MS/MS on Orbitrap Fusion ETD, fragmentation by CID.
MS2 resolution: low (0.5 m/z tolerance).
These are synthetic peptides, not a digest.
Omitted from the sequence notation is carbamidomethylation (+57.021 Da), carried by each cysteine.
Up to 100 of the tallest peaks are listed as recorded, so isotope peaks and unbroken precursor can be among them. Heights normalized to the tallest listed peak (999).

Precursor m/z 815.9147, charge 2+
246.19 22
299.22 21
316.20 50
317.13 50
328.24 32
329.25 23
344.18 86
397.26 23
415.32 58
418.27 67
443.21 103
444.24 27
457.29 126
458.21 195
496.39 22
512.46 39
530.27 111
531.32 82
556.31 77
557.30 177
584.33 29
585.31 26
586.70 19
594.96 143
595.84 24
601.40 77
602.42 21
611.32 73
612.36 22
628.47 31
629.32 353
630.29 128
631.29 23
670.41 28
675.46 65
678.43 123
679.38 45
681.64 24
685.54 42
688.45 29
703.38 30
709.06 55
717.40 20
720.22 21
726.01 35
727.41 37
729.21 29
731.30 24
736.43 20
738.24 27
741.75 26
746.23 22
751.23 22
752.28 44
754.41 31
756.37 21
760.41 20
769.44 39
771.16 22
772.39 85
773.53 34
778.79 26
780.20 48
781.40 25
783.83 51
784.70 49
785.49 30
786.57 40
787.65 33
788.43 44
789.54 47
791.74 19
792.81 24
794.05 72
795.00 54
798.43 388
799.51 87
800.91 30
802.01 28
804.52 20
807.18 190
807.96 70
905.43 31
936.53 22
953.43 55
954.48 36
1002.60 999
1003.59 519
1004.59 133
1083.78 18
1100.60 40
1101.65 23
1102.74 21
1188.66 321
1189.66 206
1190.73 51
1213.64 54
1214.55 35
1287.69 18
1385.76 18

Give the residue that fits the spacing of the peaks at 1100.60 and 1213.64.
The residue mass of leucine or isoleucine (L/I) is 113.08, which matches the gap of 113.04.

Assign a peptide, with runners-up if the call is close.
#1 VDEVWPNLFIGDAR - 99%

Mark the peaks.
y2 = 246.19, y4 = 418.27, y5 = 531.32, y6 = 678.43, y8 = 905.43, y9 = 1002.60, y10 = 1188.66, y10(2+) = 594.96, y11 = 1287.69, b3 = 344.18, b4 = 443.21, b5 = 629.32, b8 = 953.43, b9 = 1100.60, b10 = 1213.64, b12 = 1385.76, b5-H2O = 611.32, b8-NH3 = 936.53, a3 = 316.20, a4 = 415.32, a5 = 601.40, precursor-H2O(2+) = 807.18, b4 M+1 = 444.24, b5-H2O M+1 = 612.36, b5 M+1 = 630.29, y6 M+1 = 679.38, b8 M+1 = 954.48, y9 M+1 = 1003.59, b9 M+1 = 1101.65, y10 M+1 = 1189.66, b10 M+1 = 1214.55

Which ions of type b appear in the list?
b3, b4, b5, b8, b9, b10 and b12.

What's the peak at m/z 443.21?
Ion b4 is the peak at m/z 443.21: the first 4 residues (VDEV), charge 1+.